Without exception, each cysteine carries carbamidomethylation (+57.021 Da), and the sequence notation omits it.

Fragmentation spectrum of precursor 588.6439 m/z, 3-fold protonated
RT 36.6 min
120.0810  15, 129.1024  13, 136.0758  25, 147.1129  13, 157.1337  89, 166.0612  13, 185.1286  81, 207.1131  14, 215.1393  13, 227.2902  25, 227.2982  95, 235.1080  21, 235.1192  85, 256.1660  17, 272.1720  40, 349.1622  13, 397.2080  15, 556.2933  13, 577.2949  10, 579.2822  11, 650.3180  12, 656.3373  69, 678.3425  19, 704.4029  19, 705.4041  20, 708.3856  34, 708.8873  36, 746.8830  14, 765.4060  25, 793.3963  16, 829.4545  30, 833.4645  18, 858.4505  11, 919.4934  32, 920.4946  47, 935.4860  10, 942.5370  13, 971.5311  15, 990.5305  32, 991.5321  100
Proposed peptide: PHNPADILLHPTGEPR
Match confidence: 90%
Alternative assignments: -
PTMs: none; Theoretical neutral mass: 1762.9115 Da; Error: -0.9 ppm; Bonds covered: 7 of 15; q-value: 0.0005; Protein match: Tensin-1 (TNS1, Q9HBL0); Species: Homo sapiens; Precursor neutral mass: 1762.910 Da; Order taken from the database: P4-L8, P11-E14, P15-R16
Fragment matches: 235.1192 [b2+], 272.1720 [y2+], 349.1622 [b3+], 397.2080 [int. PADI], 556.2933 [y15+++], 656.3373 [y6+], 708.3856 [y13++], 708.8873 [y13++ M+1], 746.8830 [b14++], 765.4060 [y14++], 793.3963 [y7+], 858.4505 [b8+], 971.5311 [b9+]

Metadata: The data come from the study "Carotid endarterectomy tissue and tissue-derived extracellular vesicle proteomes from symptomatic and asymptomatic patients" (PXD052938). The sample under study is from Homo sapiens. The digestion used trypsin. Tandem mass spectra were obtained on Orbitrap Exploris 480 by means of HCD fragmentation.